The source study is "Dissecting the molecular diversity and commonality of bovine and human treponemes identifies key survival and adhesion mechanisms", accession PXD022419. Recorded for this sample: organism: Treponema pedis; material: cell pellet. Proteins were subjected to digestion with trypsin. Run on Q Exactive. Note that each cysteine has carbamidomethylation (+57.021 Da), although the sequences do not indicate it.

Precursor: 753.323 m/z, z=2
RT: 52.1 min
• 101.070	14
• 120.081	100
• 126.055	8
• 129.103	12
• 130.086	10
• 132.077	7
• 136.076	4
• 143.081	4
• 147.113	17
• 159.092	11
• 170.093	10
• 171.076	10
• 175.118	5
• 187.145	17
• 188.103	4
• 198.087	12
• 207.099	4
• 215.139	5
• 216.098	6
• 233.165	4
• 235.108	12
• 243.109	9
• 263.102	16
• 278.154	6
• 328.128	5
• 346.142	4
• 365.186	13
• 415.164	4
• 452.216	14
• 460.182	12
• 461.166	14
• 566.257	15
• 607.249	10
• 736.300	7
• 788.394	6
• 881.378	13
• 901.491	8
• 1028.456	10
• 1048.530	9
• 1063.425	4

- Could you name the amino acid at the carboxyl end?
  Lysine (K).

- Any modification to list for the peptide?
  No reportable modification.

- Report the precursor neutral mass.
  1504.631 Da, found by subtracting 1.00728 from the m/z and multiplying the difference by 2.

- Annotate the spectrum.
  101.070	a1+
120.081	immonium F
129.103	y1-H2O+
130.086	y1-NH3+
147.113	y1+
159.092	immonium W
188.103	a2+
198.087	b2-H2O+
216.098	b2+
235.108	int SF
263.102	int FD
278.154	y2+
346.142	b3-NH3+
365.186	y3+
452.216	y4+
460.182	b4-H2O+
461.166	b4-NH3+
566.257	y5+
607.249	b5-H2O+
736.300	b6-H2O+
881.378	y7+
1028.456	y8+

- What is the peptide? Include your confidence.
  {"QSFDFEWNSSMK": 0.99}

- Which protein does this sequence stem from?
  Alpha-2-macroglobulin domain-containing protein (TPE_2584, S6A540, Treponema pedis), residues 411 to 422.

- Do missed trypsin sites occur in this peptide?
  None.

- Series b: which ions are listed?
  b2.

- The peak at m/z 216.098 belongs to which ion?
  The m/z 216.098 peak is b2+, meaning the first 2 residues (QS), charge 1+.